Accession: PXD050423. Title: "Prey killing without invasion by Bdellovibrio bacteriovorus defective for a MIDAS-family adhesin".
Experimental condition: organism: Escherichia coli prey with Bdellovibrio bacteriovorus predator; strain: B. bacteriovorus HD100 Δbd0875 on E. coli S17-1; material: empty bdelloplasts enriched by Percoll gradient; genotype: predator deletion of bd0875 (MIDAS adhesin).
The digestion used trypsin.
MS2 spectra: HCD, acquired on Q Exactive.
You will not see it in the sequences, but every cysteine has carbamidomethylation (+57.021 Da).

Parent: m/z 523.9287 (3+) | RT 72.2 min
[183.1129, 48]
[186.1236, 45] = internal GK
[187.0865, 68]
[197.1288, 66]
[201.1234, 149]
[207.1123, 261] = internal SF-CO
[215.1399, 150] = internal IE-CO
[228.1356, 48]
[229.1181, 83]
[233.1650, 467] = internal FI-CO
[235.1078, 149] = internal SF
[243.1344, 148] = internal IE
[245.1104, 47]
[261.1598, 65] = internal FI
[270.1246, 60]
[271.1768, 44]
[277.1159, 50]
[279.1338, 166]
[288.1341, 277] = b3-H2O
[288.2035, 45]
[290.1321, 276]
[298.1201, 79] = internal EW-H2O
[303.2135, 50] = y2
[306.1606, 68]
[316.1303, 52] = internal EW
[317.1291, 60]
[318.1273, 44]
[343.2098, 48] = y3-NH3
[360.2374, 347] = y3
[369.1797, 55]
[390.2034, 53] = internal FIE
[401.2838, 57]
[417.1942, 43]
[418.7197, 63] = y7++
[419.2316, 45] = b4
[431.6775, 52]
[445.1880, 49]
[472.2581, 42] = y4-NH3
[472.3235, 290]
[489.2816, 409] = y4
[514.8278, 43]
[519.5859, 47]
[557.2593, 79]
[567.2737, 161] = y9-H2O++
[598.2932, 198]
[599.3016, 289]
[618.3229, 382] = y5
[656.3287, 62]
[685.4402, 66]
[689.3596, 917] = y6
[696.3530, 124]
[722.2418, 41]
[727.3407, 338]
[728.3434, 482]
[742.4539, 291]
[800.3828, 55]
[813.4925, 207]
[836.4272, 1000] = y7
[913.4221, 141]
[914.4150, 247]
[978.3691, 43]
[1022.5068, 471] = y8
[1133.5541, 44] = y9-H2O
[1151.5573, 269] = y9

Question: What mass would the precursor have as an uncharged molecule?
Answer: A neutral mass of 1568.764 Da follows from (m/z − 1.00728) × 3.

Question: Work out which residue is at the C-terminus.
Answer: Arginine, i.e. R.

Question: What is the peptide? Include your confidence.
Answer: ASFIEWFAEEGKR
Estimated confidence: 99%

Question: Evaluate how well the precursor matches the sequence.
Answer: Calculated m/z: 523.9281; error: +1.2 ppm.

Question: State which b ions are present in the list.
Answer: b4.